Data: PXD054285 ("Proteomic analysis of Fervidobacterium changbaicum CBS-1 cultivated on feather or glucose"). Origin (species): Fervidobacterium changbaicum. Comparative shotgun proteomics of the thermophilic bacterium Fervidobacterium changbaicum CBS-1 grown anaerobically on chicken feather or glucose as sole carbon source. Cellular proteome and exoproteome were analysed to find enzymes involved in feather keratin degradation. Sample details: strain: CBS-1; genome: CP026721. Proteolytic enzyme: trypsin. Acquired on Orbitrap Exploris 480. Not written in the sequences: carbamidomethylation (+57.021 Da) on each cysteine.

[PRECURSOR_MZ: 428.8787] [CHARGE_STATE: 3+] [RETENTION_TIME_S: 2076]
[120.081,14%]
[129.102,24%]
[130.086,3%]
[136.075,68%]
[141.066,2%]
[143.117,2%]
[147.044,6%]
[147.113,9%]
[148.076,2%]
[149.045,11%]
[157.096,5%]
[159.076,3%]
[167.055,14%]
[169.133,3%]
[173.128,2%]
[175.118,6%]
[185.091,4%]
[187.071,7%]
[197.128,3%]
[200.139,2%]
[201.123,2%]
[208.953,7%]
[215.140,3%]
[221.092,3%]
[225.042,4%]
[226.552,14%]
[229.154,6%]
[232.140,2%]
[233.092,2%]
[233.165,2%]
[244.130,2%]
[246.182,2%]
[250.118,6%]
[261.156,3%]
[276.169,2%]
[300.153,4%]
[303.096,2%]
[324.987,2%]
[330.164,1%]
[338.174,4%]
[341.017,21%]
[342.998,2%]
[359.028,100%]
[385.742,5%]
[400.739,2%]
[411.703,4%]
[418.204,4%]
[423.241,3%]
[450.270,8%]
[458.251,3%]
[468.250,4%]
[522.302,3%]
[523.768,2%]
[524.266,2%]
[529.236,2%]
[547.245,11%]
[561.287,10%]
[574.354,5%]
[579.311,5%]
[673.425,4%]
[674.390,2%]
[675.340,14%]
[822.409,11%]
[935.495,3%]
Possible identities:
1. YGELFKENER [99%]
Mods: none
Monoisotopic mass: 1283.6146 Da
Error: -0.3 ppm
Share of listed intensity explained: 34%
Protein match: Glycine--tRNA ligase alpha subunit (glyQ, A0ABX5QR10)
Location: 185-194
Measured neutral mass: 1283.614 Da
Order taken from the database: N8-E9
Labelled peaks:
immonium F 120.08
immonium Y 136.08
y1 175.12
b2 221.09
internal GEL 300.15
y5++ 338.17
y6++ 411.70
y3 418.20
y7++ 468.25
y8-H2O++ 523.77
y8-H2O++ iso1 524.27
y4-H2O 529.24
y4 547.25
y9++ 561.29
y5 675.34
y6 822.41
y7 935.50